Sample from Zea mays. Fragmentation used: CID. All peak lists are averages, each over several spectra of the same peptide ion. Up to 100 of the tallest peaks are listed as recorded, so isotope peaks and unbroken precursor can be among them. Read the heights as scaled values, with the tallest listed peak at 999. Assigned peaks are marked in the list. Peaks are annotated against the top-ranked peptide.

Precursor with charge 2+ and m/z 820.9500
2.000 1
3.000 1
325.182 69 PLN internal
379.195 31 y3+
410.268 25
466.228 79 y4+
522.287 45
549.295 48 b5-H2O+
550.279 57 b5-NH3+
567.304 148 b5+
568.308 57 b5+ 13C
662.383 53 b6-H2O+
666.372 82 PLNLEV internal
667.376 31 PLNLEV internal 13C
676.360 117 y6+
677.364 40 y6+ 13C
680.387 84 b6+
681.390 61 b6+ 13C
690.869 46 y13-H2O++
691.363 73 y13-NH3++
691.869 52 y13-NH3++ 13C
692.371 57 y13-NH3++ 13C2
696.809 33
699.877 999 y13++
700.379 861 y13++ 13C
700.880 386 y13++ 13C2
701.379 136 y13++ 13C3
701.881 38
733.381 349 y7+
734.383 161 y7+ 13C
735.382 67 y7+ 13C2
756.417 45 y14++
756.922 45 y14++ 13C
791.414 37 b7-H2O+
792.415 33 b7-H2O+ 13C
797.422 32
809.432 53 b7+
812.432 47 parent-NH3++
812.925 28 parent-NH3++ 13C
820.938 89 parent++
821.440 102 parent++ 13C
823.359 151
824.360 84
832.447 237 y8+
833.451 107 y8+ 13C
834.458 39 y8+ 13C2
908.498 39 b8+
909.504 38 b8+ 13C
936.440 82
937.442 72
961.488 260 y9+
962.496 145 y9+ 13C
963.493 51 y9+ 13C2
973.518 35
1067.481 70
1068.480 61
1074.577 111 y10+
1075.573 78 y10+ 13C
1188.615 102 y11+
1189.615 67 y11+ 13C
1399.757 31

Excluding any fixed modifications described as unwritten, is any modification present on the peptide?
Negative.

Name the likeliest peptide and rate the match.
{"ELPLNLEVGPISMTK": 0.99}

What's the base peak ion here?
m/z 699.877 is labelled y13++, which refers to the last 13 residues (PLNLEVGPISMTK), charge 2+.